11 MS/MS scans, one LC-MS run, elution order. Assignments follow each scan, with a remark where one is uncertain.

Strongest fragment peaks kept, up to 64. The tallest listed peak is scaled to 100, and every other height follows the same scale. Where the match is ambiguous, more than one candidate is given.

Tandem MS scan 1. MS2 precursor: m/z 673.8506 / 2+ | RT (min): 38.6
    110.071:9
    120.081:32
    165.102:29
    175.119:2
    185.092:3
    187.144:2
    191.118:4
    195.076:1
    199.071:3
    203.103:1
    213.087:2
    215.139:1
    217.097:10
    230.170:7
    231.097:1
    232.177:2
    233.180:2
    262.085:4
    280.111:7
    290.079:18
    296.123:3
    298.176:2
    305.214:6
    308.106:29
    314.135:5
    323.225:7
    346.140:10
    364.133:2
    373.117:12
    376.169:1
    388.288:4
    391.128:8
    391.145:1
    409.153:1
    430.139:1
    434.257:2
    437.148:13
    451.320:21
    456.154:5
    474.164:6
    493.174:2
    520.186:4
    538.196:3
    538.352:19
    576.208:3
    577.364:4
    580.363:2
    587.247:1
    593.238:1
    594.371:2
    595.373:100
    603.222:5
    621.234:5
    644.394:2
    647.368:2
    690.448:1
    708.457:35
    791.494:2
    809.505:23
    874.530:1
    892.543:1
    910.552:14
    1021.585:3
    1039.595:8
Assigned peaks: 451.320 = y1, 538.352 = y2, 595.373 = y3, 708.457 = y4, 809.505 = y5, 910.552 = y6, 1039.595 = y7, 308.106 = b2, 437.148 = b3, 538.196 = b4, 577.364 = y3-H2O, 690.448 = y4-H2O, 791.494 = y5-H2O, 892.543 = y6-H2O, 1021.585 = y7-H2O, 520.186 = b4-H2O, 621.234 = b5-H2O, 280.111 = a2, 409.153 = a3, 185.092 = int(TT-H2O), 187.144 = int(TI-CO), 203.103 = int(TT), 213.087 = int(ET-H2O), 215.139 = int(TI), 231.097 = int(ET), 262.085 = int(C(+57.02)E-CO), 290.079 = int(C(+57.02)E), 373.117 = int(C(+57.02)ET-H2O), 391.128 = int(C(+57.02)ET), 120.081 = F immonium, 305.214 = whole tag
Ranking:
1) FC(+57.02)ETTIGSK(+304.21) | 99%

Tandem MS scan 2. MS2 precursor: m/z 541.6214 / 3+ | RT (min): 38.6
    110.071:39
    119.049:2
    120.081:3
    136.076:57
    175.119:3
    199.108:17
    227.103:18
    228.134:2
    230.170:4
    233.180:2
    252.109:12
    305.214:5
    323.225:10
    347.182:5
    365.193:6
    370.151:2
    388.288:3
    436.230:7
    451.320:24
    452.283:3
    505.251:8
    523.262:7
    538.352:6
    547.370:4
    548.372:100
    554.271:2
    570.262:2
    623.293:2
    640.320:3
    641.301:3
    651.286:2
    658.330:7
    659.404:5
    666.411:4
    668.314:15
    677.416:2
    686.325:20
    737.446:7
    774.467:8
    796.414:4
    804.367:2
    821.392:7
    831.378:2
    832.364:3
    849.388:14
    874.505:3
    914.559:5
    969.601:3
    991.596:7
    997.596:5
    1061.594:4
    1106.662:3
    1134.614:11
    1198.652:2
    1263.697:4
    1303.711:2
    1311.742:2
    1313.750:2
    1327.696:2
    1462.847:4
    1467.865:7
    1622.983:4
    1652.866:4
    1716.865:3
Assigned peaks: 451.320 = y1, 548.372 = y2, 677.416 = y3, 774.467 = y4, 252.109 = b2, 365.193 = b3, 436.230 = b4, 523.262 = b5, 686.325 = b6, 849.388 = b7, 659.404 = y3-H2O, 347.182 = b3-H2O, 505.251 = b5-H2O, 668.314 = b6-H2O, 831.378 = b7-H2O, 832.364 = b7-NH3, 658.330 = a6, 821.392 = a7, 199.108 = int(PE-CO), 227.103 = int(PE), 228.134 = int(NL), 110.071 = H immonium, 136.076 = Y immonium, 305.214 = whole tag
Ranking:
1) HNLASYYPEPK(+304.21) | 99%

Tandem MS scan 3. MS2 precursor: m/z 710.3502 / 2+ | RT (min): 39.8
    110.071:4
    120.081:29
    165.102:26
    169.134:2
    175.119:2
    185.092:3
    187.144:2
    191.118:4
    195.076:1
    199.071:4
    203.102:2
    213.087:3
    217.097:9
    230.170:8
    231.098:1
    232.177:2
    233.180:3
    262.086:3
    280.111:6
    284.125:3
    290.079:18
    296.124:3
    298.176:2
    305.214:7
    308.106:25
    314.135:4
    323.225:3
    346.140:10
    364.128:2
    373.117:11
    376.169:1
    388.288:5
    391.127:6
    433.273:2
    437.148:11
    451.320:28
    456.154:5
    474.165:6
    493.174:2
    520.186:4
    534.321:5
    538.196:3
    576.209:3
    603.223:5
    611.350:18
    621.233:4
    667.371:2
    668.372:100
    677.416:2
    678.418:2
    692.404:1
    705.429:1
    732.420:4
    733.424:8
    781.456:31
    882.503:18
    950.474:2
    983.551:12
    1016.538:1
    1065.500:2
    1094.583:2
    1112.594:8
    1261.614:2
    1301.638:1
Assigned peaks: 451.320 = y1, 611.350 = y2, 668.372 = y3, 781.456 = y4, 882.503 = y5, 983.551 = y6, 1112.594 = y7, 308.106 = b2, 437.148 = b3, 538.196 = b4, 1094.583 = y7-H2O, 520.186 = b4-H2O, 621.233 = b5-H2O, 280.111 = a2, 185.092 = int(TT-H2O), 203.102 = int(TT), 213.087 = int(ET-H2O), 231.098 = int(ET), 262.086 = int(C(+57.02)E-CO), 290.079 = int(C(+57.02)E), 373.117 = int(C(+57.02)ET-H2O), 391.127 = int(C(+57.02)ET), 120.081 = F immonium, 305.214 = whole tag
Ranking:
1) FC(+57.02)ETTIGC(+57.02)K(+304.21) | 99%

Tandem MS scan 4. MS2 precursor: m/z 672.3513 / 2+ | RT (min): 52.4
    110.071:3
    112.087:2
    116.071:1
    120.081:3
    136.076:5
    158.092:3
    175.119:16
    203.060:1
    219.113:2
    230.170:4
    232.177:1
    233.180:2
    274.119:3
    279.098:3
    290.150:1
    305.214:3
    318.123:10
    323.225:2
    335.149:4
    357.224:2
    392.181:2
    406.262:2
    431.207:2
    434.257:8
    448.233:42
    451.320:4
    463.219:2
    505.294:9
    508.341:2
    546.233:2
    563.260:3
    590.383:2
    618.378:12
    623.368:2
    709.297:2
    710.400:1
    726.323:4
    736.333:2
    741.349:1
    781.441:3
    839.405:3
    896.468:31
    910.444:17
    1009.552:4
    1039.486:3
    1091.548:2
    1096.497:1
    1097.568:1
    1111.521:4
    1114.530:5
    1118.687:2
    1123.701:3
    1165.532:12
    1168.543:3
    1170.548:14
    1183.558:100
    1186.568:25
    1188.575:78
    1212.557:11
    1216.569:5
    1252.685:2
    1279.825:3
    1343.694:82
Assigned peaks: 175.119 = y1, 335.149 = y2, 448.233 = y3, 563.260 = y4, 726.323 = y5, 839.405 = y6, 910.444 = y7, 434.257 = b1, 505.294 = b2, 618.378 = b3, 781.441 = b4, 896.468 = b5, 1009.552 = b6, 158.092 = y1-NH3, 318.123 = y2-NH3, 431.207 = y3-NH3, 546.233 = y4-NH3, 709.297 = y5-NH3, 406.262 = a1, 590.383 = a3, 1343.694 = parent, 392.181 = int(IYD), 463.219 = int(AIYD), 112.087 = R-NH3 immonium, 136.076 = Y immonium, 305.214 = whole tag
Ranking:
1) (+304.21)-EAIYDIC(+57.02)R | 99%

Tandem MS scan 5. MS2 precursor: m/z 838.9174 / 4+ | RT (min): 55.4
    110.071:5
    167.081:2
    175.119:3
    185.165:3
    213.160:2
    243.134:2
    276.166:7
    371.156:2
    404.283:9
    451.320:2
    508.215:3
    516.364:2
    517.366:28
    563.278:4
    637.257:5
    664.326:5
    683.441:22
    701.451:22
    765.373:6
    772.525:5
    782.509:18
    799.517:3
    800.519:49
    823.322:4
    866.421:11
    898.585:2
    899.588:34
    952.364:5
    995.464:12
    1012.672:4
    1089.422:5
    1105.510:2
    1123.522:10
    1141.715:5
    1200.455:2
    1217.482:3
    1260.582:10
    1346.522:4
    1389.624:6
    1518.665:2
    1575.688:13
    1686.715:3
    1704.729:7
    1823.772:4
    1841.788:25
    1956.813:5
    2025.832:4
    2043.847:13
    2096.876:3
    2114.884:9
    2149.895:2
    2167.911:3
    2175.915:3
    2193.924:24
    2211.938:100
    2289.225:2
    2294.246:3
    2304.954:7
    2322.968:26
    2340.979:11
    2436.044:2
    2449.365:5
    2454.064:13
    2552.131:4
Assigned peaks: 175.119 = y1, 276.166 = y2, 563.278 = y5, 664.326 = y6, 765.373 = y7, 866.421 = y8, 995.464 = y9, 1123.522 = y10, 1260.582 = y11, 1389.624 = y12, 1518.665 = y13, 1575.688 = y14, 1704.729 = y15, 1841.788 = y16, 1956.813 = y17, 2043.847 = y18, 2114.884 = y19, 2211.938 = y20, 2340.979 = y21, 2454.064 = y22, 404.283 = b1, 517.366 = b2, 701.451 = b4, 800.519 = b5, 899.588 = b6, 1012.672 = b7, 1141.715 = b8, 1105.510 = y10-H2O, 1686.715 = y15-H2O, 1823.772 = y16-H2O, 2025.832 = y18-H2O, 2096.876 = y19-H2O, 2193.924 = y20-H2O, 2322.968 = y21-H2O, 2436.044 = y22-H2O, 683.441 = b4-H2O, 782.509 = b5-H2O, 772.525 = a5, 185.165 = int(VI-CO), 213.160 = int(VI), 243.134 = int(IE), 371.156 = int(PASN(+0.98)), 508.215 = int(PASN(+0.98)H), 637.257 = int(PASN(+0.98)HE), 110.071 = H immonium
Ranking:
1) (+304.21)-VIPSVVIEPASN(+0.98)HEGEEHQETTTGTETR | 98%

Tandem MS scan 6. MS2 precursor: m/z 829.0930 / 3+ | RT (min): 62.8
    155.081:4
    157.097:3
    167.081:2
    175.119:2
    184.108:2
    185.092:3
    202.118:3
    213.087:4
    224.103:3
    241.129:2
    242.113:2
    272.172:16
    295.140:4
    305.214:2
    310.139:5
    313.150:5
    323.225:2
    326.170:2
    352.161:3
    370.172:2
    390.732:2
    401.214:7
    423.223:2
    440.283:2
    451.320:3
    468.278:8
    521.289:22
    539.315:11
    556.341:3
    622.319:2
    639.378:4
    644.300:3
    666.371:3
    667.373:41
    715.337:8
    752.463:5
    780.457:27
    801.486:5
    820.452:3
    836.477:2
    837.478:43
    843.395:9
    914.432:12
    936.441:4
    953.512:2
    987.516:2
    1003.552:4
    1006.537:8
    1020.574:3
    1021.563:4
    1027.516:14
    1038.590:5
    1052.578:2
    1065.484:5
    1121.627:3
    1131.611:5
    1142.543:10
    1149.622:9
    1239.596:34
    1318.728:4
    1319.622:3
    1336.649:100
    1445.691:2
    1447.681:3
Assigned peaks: 175.119 = y1, 272.172 = y2, 401.214 = y3, 644.300 = y5, 715.337 = y6, 843.395 = y7, 914.432 = y8, 1027.516 = y9, 1142.543 = y10, 1239.596 = y11, 1336.649 = y12, 468.278 = b1, 539.315 = b2, 667.373 = b3, 780.457 = b4, 837.478 = b5, 1021.563 = b7, 1149.622 = b8, 1319.622 = y12-NH3, 1447.681 = y13-NH3, 820.452 = b5-NH3, 1003.552 = b7-H2O, 1131.611 = b8-H2O, 440.283 = a1, 639.378 = a3, 752.463 = a4, 1121.627 = a8, 155.081 = int(GP), 157.097 = int(PS-CO), 167.081 = int(PS-H2O), 185.092 = int(PS), 213.087 = int(PD), 224.103 = int(GPS-H2O), 242.113 = int(GPS), 295.140 = int(PSQ-H2O), 310.139 = int(PPD), 313.150 = int(PSQ), 326.170 = int(PDL), 370.172 = int(GPSQ), 423.223 = int(PPDL), 622.319 = int(PPDLAQ), 305.214 = whole tag
Ranking:
1) (+304.21)-YAQLGPSQPPDLAQAQDEPR | 99%

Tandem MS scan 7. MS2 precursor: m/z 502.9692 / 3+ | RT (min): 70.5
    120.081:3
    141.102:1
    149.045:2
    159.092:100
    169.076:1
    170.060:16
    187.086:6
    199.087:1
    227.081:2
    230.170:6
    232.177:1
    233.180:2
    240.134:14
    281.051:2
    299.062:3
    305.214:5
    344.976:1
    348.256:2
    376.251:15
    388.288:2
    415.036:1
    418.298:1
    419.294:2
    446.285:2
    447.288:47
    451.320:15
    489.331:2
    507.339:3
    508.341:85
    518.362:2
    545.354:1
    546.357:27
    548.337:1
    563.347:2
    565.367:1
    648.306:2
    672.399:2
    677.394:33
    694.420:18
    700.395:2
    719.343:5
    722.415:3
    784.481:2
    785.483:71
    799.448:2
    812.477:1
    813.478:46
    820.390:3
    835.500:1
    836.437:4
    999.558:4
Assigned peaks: 451.320 = y1, 508.341 = y2, 694.420 = y3, 376.251 = b1, 447.288 = b2, 546.357 = b3, 700.395 = b5, 813.478 = b6, 999.558 = b7, 677.394 = y3-NH3, 348.256 = a1, 419.294 = a2, 518.362 = a3, 672.399 = a5, 785.483 = a6, 159.092 = W immonium, 305.214 = whole tag
Ranking:
1) (+304.21)-AAVN(-17.03)GLWGK(+304.21) | 75%

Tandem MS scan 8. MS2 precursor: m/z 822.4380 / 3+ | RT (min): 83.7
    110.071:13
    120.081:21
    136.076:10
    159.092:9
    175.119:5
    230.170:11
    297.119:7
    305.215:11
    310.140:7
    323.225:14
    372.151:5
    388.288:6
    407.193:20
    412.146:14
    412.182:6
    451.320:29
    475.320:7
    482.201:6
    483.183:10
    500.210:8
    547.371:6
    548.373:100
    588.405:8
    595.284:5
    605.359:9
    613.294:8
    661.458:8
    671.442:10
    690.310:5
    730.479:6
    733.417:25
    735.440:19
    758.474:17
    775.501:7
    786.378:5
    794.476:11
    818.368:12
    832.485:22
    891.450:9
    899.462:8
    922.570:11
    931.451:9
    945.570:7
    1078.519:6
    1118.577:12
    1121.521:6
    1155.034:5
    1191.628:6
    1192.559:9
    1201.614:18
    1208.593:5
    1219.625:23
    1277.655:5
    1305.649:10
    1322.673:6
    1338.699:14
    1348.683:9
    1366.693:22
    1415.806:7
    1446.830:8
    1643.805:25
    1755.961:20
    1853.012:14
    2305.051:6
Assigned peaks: 451.320 = y1, 548.373 = y2, 661.458 = y3, 775.501 = y4, 922.570 = y5, 1446.830 = y10, 1755.961 = y13, 1853.012 = y14, 500.210 = b5, 613.294 = b6, 758.474 = y4-NH3, 297.119 = b3-NH3, 412.146 = b4-NH3, 482.201 = b5-H2O, 483.183 = b5-NH3, 595.284 = b6-H2O, 310.140 = int(PPD), 372.151 = int(GQDA), 407.193 = int(PPPD), 412.182 = int(PGEQ), 120.081 = F immonium, 305.215 = whole tag
Ranking:
1) QGQDAIPPPDPGEQIFNLPK(+304.21) | 90%

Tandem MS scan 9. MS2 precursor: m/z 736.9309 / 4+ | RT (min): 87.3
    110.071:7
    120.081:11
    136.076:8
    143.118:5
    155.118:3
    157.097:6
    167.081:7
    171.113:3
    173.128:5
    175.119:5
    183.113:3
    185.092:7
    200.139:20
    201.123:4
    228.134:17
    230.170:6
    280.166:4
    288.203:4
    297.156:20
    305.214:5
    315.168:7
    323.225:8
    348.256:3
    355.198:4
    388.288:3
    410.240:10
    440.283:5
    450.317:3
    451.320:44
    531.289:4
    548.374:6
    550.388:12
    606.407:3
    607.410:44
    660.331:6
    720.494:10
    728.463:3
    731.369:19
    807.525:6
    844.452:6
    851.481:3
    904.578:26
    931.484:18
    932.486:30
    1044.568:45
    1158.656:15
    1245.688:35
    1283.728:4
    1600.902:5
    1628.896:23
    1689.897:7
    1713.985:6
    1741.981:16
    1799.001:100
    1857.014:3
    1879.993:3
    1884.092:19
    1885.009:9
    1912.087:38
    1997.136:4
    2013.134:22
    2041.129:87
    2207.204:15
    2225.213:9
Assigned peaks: 451.320 = y1, 550.388 = y2, 607.410 = y3, 720.494 = y4, 807.525 = y5, 904.578 = y6, 851.481 = b6, 1283.728 = b9, 1628.896 = b12, 1741.981 = b13, 1799.001 = b14, 1912.087 = b15, 2041.129 = b16, 2225.213 = b18, 2207.204 = b18-H2O, 1600.902 = a12, 1713.985 = a13, 1884.092 = a15, 2013.134 = a16, 143.118 = int(IG-CO), 157.097 = int(GV), 167.081 = int(PS-H2O), 171.113 = int(IG), 173.128 = int(SL-CO), 183.113 = int(SL-H2O), 185.092 = int(PS), 201.123 = int(SL), 355.198 = int(PSLG), 120.081 = F immonium, 136.076 = Y immonium, 305.214 = whole tag
Ranking:
1) (+304.21)-STSASLYIRPTFIGIEPSLGVK(+304.21) | 99%

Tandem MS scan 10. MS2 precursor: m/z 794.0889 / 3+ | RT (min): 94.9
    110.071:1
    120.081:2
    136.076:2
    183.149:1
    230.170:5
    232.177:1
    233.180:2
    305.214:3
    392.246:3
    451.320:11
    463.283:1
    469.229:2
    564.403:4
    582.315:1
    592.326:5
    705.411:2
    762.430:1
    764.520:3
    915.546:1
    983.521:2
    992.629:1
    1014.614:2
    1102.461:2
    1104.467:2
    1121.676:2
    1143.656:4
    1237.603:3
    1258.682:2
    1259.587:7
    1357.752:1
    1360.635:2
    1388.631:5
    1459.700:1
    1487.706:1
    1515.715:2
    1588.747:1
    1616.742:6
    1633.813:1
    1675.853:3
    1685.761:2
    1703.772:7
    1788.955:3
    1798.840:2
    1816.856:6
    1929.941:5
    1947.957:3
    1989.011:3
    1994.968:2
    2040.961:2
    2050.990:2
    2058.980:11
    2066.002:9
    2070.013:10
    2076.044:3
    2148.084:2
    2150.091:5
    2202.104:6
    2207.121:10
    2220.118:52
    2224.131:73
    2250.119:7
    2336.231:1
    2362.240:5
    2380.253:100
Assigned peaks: 451.320 = y1, 564.403 = y2, 764.520 = y4, 992.629 = y6, 1121.676 = y7, 1258.682 = y8, 1357.752 = y9, 1675.853 = y12, 1989.011 = y15, 392.246 = b1, 463.283 = b2, 592.326 = b3, 705.411 = b4, 762.430 = b5, 1259.587 = b9, 1388.631 = b10, 1487.706 = b11, 1616.742 = b12, 1703.772 = b13, 1816.856 = b14, 1929.941 = b15, 1685.761 = b13-H2O, 1798.840 = b14-H2O, 1360.635 = a10, 1459.700 = a11, 1588.747 = a12, 2380.253 = parent, 305.214 = whole tag
Ranking:
1) (+304.21)-SAELGC(+57.02)TVDEVESLIK(+304.21) + a sodium ion in place of a proton (+21.982 Da) (site open) | 90%

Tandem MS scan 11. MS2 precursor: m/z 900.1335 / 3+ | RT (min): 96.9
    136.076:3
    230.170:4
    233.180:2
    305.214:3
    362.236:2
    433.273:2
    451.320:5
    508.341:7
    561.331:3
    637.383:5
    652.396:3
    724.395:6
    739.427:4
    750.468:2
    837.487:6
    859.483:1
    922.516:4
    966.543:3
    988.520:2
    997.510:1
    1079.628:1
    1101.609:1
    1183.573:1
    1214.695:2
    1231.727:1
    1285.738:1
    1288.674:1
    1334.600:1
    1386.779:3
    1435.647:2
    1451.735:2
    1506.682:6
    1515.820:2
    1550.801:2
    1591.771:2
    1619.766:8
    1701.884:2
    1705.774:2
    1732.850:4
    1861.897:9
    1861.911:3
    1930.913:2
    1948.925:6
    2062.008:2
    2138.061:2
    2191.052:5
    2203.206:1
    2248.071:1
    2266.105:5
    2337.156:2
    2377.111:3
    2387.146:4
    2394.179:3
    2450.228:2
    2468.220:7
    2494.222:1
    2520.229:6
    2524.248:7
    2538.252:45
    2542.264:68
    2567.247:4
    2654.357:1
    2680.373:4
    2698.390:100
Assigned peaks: 451.320 = y1, 508.341 = y2, 637.383 = y3, 750.468 = y4, 966.543 = y6, 1079.628 = y7, 1515.820 = y11, 1701.884 = y13, 1861.911 = y14, 2138.061 = y16, 2266.105 = y18, 2337.156 = y19, 362.236 = b1, 433.273 = b2, 561.331 = b4, 724.395 = b5, 997.510 = b7, 1183.573 = b9, 1334.600 = b10, 1435.647 = b11, 1506.682 = b12, 1619.766 = b13, 1732.850 = b14, 1861.897 = b15, 1948.925 = b16, 2062.008 = b17, 2191.052 = b18, 2248.071 = b19, 1930.913 = b16-H2O, 1591.771 = a13, 2698.390 = parent, 136.076 = Y immonium, 305.214 = whole tag
Ranking:
1) (+304.21)-GAGAYIC(+57.02)GEETALIESIEGK(+304.21), carrying a sodium ion in place of a proton (+21.982 Da) at an undetermined site | 90%

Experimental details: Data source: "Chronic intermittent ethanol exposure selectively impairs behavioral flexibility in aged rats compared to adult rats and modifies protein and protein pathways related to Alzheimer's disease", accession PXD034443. In terms of species, the sample is from Rattus norvegicus. The sample: material: hippocampus; time: young adult (8 weeks old at start); tmt mix: ethanol gavage and water gavage rats; fraction: 18. The sample was digested using trypsin. For these measurements the instrument was Q Exactive HF.